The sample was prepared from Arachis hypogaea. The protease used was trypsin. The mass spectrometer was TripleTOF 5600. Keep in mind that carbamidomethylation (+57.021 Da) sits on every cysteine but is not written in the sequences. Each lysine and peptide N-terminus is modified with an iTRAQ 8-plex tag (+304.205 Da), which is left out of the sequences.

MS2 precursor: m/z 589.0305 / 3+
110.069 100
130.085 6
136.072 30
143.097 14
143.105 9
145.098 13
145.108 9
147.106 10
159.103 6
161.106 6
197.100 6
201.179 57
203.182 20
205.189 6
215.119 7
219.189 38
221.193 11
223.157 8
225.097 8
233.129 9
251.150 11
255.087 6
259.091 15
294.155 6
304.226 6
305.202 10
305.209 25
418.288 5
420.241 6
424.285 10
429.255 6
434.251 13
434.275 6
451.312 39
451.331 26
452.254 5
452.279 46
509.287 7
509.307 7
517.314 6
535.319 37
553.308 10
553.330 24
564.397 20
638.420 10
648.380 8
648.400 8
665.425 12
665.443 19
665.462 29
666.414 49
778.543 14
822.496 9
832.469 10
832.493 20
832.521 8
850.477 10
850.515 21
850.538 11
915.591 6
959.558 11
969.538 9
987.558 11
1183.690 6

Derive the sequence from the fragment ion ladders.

Precursor record: m/z 589.0305 | charge 3+ | neutral mass 1764.070 Da.

The y-ion series, read from the C-terminus, with a start of 19.018 (water plus a proton):
y1 451.312: +432.294 = K(+304.21)
y2 564.397: +113.085 = L/I
y3 665.443: +101.046 = T
y4 778.543: +113.100 = L/I
y5 915.591: +137.048 = H
Taking the last y ion from MH+ leaves 849.49 = a gap (residues unknown)

We read the b series from the N-terminus, starting from a proton (1.007):
b1 452.279: +451.272 = F with the terminal +304.21
b2 553.330: +101.051 = T
b3 666.414: +113.084 = L/I
b(n) 987.558: +321.144 = a gap (residues unknown)

Between the cleavages of b 666.414 and y 915.591, by the precursor mass: 184.08 = a gap that may be P + S (this step gives no order)

Reading, N- to C-terminus: FTL(184.08 Da)HLTLK (unresolved stretches are given as masses). I and L are not distinguished.

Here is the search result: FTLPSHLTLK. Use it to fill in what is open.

The gap of 184.08 is PS, calculated 184.085.
Whole peptide: calculated 1764.076 Da, measured 1764.070.

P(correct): 99%
Peak labels:
m/z 110.069: imm. H
m/z 666.414: b3
m/z 452.279: b1
m/z 451.312: y1
m/z 535.319: b2-18
m/z 553.330: b2
m/z 564.397: y2
m/z 832.493: b5-18
m/z 665.443: y3
m/z 778.543: y4
m/z 251.150: int. HL
m/z 959.558: a6
m/z 987.558: b6
m/z 638.420: a3
m/z 424.285: a1
m/z 969.538: b6-18
m/z 648.400: b3-18
m/z 223.157: int. HL-28
m/z 225.097: int. SH
m/z 1183.690: b8-18
m/z 915.591: y5